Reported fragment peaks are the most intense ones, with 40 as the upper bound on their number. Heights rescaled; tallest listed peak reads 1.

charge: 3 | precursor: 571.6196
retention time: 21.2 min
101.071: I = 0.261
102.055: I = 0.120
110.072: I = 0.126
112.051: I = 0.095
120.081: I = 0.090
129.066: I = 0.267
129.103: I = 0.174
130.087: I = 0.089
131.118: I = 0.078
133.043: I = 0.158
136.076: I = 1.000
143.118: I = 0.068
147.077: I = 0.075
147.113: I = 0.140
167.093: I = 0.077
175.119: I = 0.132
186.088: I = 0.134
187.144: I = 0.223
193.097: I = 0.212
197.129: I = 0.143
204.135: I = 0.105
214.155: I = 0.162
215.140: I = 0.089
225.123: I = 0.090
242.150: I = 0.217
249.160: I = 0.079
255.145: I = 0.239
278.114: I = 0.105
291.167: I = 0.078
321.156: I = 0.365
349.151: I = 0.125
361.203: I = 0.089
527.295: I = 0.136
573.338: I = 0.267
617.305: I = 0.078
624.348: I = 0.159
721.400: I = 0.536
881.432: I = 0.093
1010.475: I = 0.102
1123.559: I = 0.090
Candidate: AGGYIQIEC[+57.0215]PPH[+57.0215]VSK, 45%
Precursor neutral mass: 1711.837 Da
Identified fragments:
101.071: I = 0.261 a2
102.055: I = 0.120 E immonium
110.072: I = 0.126 H immonium
112.051: I = 0.095 ?
120.081: I = 0.090 ?
129.066: I = 0.267 b2
129.103: I = 0.174 y1-H2O
130.087: I = 0.089 y1-NH3
131.118: I = 0.078 ?
133.043: I = 0.158 C(cam) immonium
136.076: I = 1.000 Y immonium
143.118: I = 0.068 ?
147.077: I = 0.075 ?
147.113: I = 0.140 y1
167.093: I = 0.077 ?
175.119: I = 0.132 ?
186.088: I = 0.134 b3
187.144: I = 0.223 ?
193.097: I = 0.212 ?
197.129: I = 0.143 ?
204.135: I = 0.105 ?
214.155: I = 0.162 internal IQ-CO
215.140: I = 0.089 ?
225.123: I = 0.090 ?
242.150: I = 0.217 internal IQ
249.160: I = 0.079 ?
255.145: I = 0.239 y4-H2O(2+)
278.114: I = 0.105 internal GGY
291.167: I = 0.078 ?
321.156: I = 0.365 a4
349.151: I = 0.125 b4
361.203: I = 0.089 y6(2+)
527.295: I = 0.136 y4
573.338: I = 0.267 ?
617.305: I = 0.078 y10-H2O(2+)
624.348: I = 0.159 y5
721.400: I = 0.536 y6
881.432: I = 0.093 y7
1010.475: I = 0.102 y8
1123.559: I = 0.090 y9

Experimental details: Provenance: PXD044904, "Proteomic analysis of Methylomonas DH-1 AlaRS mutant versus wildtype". Organism(s): Methylomonas sp. Cell lysate proteins (100 µg) in TEAB reduced with DTT, alkylated with IAA, trypsin-digested, desalted on Oasis HLB; nanoLC on PepMap C18 50 cm, 130 min gradient; Q Exactive Plus positive mode, data-dependent top 12. The sample: strain: DH-1; material: cells; medium: nitrate mineral salts medium with 20% methane. The peptides come from proteins digested with trypsin. These are HCD spectra acquired on Q Exactive Plus.